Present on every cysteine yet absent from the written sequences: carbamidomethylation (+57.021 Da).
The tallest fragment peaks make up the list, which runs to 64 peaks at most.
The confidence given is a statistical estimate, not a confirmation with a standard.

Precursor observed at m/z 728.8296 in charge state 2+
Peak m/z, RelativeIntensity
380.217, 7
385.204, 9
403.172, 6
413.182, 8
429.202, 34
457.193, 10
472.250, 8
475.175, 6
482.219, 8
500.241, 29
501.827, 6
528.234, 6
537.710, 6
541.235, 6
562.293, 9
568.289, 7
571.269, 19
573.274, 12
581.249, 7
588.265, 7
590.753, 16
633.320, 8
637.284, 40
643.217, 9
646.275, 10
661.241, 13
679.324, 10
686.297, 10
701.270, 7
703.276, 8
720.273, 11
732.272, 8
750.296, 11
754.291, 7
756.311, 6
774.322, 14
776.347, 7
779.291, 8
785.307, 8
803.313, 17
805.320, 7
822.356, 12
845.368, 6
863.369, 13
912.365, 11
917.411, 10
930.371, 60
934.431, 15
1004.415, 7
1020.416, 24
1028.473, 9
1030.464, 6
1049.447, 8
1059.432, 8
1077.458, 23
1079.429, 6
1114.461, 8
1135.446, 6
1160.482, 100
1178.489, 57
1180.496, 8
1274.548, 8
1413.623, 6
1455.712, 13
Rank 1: SAAQAAADDEFTLF - 80%
Observed mass: 1455.645 Da
Peak identities: 380.217 -> y3, 429.202 -> b5, 472.250 -> a6, 500.241 -> b6, 571.269 -> b7, 686.297 -> b8, 912.365 -> b10-H2O, 930.371 -> b10, 1028.473 -> y9, 1049.447 -> a11, 1059.432 -> b11-H2O, 1077.458 -> b11, 1160.482 -> b12-H2O, 1178.489 -> b12, 1274.548 -> b13-NH3

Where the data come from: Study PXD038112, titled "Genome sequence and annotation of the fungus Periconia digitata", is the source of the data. The sample originates from Periconia digitata. For digestion, trypsin was used. The experiment used timsTOF Pro as its mass spectrometer.